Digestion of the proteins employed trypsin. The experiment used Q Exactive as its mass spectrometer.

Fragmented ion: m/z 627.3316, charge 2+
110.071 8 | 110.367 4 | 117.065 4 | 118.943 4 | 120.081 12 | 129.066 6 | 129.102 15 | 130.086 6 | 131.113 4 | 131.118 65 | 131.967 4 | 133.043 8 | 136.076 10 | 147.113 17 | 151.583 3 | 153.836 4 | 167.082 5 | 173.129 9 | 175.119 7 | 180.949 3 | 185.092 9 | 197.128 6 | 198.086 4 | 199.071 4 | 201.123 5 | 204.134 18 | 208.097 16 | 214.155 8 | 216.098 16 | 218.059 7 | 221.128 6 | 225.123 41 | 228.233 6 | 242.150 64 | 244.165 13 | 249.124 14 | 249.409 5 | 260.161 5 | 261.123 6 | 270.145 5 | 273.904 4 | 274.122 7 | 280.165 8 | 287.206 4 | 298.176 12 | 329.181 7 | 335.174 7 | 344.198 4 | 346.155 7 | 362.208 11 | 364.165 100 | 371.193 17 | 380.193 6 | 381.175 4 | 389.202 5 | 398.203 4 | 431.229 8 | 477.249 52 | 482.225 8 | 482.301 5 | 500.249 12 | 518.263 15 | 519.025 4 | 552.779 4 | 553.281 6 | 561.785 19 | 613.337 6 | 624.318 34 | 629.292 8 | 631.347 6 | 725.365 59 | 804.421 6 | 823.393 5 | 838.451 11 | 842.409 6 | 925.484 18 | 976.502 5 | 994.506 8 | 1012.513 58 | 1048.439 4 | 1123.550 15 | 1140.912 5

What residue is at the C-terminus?
K = lysine.

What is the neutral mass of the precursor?
1252.649 Da, where the mass equals 2 times (m/z − 1.00728).

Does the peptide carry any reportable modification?
Yes, as follows: carbamidomethylation on C9.

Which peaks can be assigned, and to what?
120.081 imm. F, 129.102 y1-H2O, 130.086 y1-NH3, 133.043 imm. C(cam), 147.113 y1, 173.129 internal SI-CO, 198.086 internal QS-H2O, 201.123 internal SI, 204.134 y2, 214.155 a2, 216.098 internal QS, 218.059 internal C(+57.02)G, 221.128 internal TF-CO, 225.123 b2-NH3, 242.150 b2, 249.124 internal TF, 274.122 internal LC(+57.02), 329.181 b3, 344.198 internal ITF-H2O, 346.155 y3-H2O, 362.208 internal ITF, 364.165 y3, 389.202 internal SSIT, 398.203 b4-H2O, 477.249 y4, 561.785 y10-H2O^2, 624.318 y5, 725.365 y6, 838.451 y7, 925.484 y8, 994.506 y9-H2O, 1012.513 y9, 1123.550 y10-NH3

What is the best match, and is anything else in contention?
IQSSITFLC(+57.02)GK
Confidence: very strong

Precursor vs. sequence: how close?
The calculated m/z equals 627.3316; accordingly, the error equals +0.1 ppm.